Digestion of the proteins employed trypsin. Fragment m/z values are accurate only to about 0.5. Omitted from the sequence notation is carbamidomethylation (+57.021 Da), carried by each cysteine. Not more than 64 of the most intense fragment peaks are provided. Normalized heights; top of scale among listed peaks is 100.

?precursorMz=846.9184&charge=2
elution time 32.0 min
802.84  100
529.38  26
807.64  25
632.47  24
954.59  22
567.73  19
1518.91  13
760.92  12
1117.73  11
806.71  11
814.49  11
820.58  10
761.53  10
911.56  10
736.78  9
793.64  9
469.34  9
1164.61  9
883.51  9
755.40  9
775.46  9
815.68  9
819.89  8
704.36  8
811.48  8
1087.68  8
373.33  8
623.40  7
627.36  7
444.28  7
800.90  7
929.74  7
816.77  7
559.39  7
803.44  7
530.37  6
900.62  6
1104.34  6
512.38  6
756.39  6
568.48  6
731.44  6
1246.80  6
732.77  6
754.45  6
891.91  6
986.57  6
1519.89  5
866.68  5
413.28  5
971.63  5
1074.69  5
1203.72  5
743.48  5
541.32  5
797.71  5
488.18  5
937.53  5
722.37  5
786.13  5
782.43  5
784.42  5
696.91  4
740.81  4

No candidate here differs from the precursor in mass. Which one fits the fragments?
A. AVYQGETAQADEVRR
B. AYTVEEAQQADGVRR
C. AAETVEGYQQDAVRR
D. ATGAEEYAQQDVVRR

ATGAEEYAQQDVVRR, choice D.

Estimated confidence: 99%
What each peak is: 529.38 [y4], 900.62 [y7 +QQD], 971.63 [y8 +A], 632.47 [y10++ +EY], 760.92 [y13++ +GAE], 559.39 [b6], 722.37 [b7 +Y], 793.64 [b8 +A], 1164.61 [b11 +QQD], 1518.91 [b14 +VVR], 512.38 [y4-NH3], 755.40 [y6-NH3], 883.51 [y7-NH3], 954.59 [y8-NH3], 1117.73 [y9-NH3], 802.84 [y14-H2O++], 541.32 [b6-H2O], 704.36 [b7-H2O], 775.46 [b8-H2O], 530.37 [y4 isotope], 1519.89 [b14 isotope]